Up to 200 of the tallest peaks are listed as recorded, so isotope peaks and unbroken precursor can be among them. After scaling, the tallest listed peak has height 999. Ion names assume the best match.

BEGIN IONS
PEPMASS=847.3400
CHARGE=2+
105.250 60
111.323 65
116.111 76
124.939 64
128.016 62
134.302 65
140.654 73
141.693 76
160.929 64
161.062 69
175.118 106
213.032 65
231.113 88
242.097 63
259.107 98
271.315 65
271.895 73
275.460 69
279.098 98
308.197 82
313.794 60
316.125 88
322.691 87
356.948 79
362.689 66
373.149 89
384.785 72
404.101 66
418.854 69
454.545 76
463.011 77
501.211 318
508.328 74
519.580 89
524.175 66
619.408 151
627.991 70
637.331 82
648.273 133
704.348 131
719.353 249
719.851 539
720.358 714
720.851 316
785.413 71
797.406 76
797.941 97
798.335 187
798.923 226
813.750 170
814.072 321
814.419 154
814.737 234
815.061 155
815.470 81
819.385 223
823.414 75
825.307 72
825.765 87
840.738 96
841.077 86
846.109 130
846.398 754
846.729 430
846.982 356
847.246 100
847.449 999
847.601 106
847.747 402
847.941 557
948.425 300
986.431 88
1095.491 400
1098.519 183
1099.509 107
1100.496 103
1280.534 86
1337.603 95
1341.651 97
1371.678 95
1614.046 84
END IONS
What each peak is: reporter ion = 116.111 | y1 = 175.118 | b2-H3PO4 = 259.107 | b3-H3PO4 = 316.125 | b4-H3PO4 = 373.149 | b5-H3PO4 = 501.211 | b6-H3PO4 = 648.273 | y6 = 704.348 | prec-H3PO4++ = 798.335 | y7 = 819.385 | y8 = 948.425 | y9 = 1095.491 | y12 = 1337.603
Match: (+42.01)-S(+79.97)FGGQFEDATEVER (99%)
Mods: acetylation on the N-terminus and phosphorylation on S1
Formula: C69H101N18O30P
Calculated mass: 1692.6669 Da
Error: -0.8 ppm
Bond coverage: 6 of 13
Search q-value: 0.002

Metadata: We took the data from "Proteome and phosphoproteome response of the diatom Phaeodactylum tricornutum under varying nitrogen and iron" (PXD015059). Source organism: Phaeodactylum tricornutum. Proteolysis was carried out with trypsin. Spectra were acquired on LTQ Orbitrap Velos.